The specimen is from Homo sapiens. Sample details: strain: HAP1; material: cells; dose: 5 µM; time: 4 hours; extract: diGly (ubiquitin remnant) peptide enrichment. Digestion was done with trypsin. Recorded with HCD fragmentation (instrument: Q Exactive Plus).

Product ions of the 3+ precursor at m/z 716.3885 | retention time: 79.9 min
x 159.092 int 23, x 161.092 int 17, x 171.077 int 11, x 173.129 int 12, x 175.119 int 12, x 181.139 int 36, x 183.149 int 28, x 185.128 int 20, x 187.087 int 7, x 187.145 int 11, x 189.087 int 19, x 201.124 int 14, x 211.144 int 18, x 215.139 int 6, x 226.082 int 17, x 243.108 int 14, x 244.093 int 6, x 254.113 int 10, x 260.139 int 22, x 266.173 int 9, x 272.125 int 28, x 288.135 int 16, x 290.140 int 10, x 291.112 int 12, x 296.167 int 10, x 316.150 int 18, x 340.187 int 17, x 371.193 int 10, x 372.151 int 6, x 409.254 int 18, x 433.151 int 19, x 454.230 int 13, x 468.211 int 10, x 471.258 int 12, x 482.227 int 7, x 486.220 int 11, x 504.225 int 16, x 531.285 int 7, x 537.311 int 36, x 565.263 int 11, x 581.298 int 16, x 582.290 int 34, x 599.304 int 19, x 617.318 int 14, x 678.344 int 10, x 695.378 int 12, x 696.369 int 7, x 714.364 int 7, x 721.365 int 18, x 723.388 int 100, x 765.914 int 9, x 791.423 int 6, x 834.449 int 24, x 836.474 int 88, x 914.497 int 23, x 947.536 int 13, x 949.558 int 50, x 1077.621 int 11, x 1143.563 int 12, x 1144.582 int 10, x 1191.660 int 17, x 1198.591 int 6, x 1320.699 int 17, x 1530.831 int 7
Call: TSTVDLPIENQLLWQIDR[Label:13C(6)] (confidence 99%)
Calculated monoisotopic mass: 2146.1366 Da | Share of listed intensity explained: 71% | Bonds covered: 15 of 17 | Residues whose order the peaks leave open: T1-S2, V4-D5
Peak annotations: imm(W) (159.09) | a2 (161.09) | b2-18 (171.08) | TV-28 internal (173.13) | y1 (181.14) | LP-28 internal (183.15) | b2 (189.09) | TV internal (201.12) | LP internal (211.14) | EN-18 internal (226.08) | NQ internal (243.11) | EN internal (244.09) | b3-18 (272.13) | b3 (290.14) | y2 (296.17) | TVD internal (316.15) | PIE internal (340.19) | b4-18 (371.19) | ENQ internal (372.15) | y3 (409.25) | PIEN internal (454.23) | b5-18 (486.22) | b5 (504.23) | y4 (537.31) | PIENQ internal (582.29) | b6-18 (599.30) | b6 (617.32) | PIENQL internal (695.38) | b7-18 (696.37) | b7 (714.36) | y5 (723.39) | y12^2+ (765.91) | y6 (836.47) | y7 (949.56) | y8 (1077.62) | y9 (1191.66) | b11 (1198.59) | y10 (1320.70) | y12 (1530.83)